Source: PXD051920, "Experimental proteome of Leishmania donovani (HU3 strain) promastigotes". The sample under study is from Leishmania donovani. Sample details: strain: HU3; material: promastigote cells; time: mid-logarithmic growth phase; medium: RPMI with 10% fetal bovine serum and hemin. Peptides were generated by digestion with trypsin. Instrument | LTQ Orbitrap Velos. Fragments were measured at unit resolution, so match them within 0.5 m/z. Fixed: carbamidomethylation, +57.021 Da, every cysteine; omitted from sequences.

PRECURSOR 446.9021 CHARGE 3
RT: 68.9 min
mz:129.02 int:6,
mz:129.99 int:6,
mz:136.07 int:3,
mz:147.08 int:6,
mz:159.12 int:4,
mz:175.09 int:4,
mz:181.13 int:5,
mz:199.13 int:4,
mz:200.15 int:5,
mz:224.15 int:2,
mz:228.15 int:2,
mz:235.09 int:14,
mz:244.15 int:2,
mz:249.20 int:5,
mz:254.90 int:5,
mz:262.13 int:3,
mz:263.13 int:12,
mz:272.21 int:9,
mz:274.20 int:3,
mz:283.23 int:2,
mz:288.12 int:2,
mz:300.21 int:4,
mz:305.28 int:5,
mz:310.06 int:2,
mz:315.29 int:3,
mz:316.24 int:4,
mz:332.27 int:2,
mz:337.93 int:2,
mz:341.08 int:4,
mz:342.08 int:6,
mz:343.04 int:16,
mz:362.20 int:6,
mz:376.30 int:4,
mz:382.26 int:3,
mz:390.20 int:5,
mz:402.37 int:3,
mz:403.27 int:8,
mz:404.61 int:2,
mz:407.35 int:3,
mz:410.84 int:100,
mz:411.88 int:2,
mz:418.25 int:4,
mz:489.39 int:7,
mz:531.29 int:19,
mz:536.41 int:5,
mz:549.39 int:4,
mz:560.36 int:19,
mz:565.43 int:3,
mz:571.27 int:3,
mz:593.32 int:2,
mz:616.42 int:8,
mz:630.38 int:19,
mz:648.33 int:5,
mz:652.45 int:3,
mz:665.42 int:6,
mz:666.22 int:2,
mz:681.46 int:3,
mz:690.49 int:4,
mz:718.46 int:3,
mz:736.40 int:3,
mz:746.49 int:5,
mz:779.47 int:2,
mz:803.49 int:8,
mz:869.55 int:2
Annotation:
m/z 147.08: y1 +K
m/z 305.28: y3 +SA
m/z 418.25: y4 +L
m/z 489.39: y5 +A
m/z 560.36: y6 +A
m/z 746.49: y7 +W
m/z 803.49: y8 +G
m/z 402.37: y8++
m/z 199.13: b2 +PT
m/z 593.32: b6
m/z 779.47: b7 +W
m/z 390.20: b7++
m/z 181.13: b2-H2O
m/z 300.21: a3
m/z 159.12: immonium W
Putative peptide: PTEAHGWAALSAK (secure, 99%)
Monoisotopic mass: 1337.6728 Da; Mass error: +8.7 ppm; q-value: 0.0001; Organism: Leishmania donovani; Stretches of unproven order: P1-T2, E3-H5, S11-A12